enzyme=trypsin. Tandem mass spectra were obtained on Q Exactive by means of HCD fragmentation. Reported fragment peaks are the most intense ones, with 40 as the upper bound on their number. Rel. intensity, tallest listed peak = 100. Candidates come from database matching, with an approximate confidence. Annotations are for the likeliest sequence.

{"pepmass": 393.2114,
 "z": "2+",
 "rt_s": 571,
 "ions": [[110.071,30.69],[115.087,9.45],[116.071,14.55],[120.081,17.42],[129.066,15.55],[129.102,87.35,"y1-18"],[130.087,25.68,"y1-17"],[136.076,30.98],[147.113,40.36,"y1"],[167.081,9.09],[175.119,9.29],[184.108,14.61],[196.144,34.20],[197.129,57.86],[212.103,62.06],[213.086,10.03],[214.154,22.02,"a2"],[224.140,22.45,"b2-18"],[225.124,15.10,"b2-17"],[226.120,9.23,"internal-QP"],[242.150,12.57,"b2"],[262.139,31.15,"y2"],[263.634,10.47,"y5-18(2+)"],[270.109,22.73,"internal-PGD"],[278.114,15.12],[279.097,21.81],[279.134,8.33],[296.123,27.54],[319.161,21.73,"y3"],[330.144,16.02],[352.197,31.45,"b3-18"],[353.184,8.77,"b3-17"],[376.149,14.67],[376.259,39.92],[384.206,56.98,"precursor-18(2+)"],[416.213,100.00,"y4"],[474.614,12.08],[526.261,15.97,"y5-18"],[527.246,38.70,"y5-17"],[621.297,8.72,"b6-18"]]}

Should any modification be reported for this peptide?
None to report.

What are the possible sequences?
QIQPGDK - 99%

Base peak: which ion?
m/z 416.213 is y4: the last 4 residues (PGDK), charge 1+.